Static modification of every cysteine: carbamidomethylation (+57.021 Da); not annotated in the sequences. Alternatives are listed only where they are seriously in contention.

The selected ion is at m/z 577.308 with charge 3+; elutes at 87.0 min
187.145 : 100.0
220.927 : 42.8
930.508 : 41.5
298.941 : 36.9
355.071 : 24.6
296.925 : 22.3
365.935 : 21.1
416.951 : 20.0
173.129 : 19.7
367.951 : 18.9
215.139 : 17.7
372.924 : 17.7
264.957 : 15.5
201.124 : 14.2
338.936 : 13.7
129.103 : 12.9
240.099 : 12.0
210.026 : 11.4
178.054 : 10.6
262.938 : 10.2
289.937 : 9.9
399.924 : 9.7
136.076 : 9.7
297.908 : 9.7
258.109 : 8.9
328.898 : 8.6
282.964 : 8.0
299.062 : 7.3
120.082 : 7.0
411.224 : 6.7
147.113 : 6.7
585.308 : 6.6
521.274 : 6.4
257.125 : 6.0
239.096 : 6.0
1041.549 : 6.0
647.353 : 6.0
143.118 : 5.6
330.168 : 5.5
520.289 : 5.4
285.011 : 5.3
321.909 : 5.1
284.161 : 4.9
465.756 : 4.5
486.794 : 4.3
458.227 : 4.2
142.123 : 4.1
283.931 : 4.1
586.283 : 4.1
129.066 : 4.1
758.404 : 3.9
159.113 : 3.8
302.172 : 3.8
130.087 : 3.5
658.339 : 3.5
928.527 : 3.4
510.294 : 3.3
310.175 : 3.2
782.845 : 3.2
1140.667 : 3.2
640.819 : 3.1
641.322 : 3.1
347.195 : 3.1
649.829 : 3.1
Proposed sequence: TISLEQQPSVHVTYK, 99%
Chemical formula: C77H124N20O25
Share of listed intensity explained: 37%
Order not fixed by the main ion series: T1-I2, E5-Q7, P8-V10
Assigned peaks: 129.103 -> y1-H2O+, 130.087 -> y1-NH3+, 136.076 -> imm(Y), 147.113 -> y1+, 187.145 -> a2+, 215.139 -> b2+, 284.161 -> b3-H2O+, 302.172 -> b3+, 310.175 -> y2+, 330.168 -> internal SLE, 411.224 -> y3+, 458.227 -> internal SLEQ, 465.756 -> y8++, 510.294 -> y4+, 520.289 -> internal PSVHV, 521.274 -> y9-NH3++, 585.308 -> y10-NH3++, 647.353 -> y5+, 649.829 -> y11-NH3++, 658.339 -> y11++, 758.404 -> y13++, 930.508 -> y8+, 1041.549 -> y9-NH3+

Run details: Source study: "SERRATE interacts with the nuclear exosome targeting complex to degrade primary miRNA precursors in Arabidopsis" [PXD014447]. The sample is from Arabidopsis thaliana. The sample was digested using trypsin. Instrument for these spectra: Q Exactive.